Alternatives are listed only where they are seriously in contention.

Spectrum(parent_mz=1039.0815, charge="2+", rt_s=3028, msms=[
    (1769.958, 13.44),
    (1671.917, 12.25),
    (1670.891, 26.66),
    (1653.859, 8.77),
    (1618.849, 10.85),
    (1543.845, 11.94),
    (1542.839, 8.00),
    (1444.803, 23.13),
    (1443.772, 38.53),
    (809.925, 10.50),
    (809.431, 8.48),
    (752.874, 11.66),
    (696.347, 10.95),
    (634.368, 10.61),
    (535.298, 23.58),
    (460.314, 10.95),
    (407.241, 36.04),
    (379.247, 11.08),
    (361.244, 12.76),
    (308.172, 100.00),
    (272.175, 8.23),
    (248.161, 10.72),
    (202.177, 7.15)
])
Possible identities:
#1 VAHVQVGNNLEHALLVLTK plus a sodium ion in place of a proton (+21.982 Da), site not determined [90%]
From protein: Cyclic di-AMP receptor B (darB, O31698)
Residues: 24-42
Peaks accounted for: {"248.161": "y2", "361.244": "y3", "460.314": "y4", "1443.772": "y13", "1542.839": "y14", "1670.891": "y15", "1769.958": "y16", "308.172": "b3", "407.241": "b4", "535.298": "b5", "634.368": "b6", "696.347": "b13(2+)", "752.874": "b14(2+)", "809.431": "b15(2+)", "379.247": "a4", "809.925": "b15(2+) iso1", "1543.845": "y14 iso1"}

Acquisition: Sampled organism(s): Bacillus subtilis subsp. subtilis str. 168. The study sought binding partners of the c-di-AMP receptor protein DarB in Bacillus subtilis. His-tagged DarB immobilised on a Ni-NTA column was incubated with B. subtilis crude extract, with an empty vector column as control. In vivo, Strep-tagged DarB or an empty vector was enriched from cells grown at low or high potassium, and co-eluting proteins were identified by LC-MS/MS of gel bands. Conditions of this sample: strain: 168; material: affinity pull-down eluate; extract: SDS-PAGE gel band, in-gel trypsin digest. Digestion was done with trypsin. The method of fragmentation was HCD.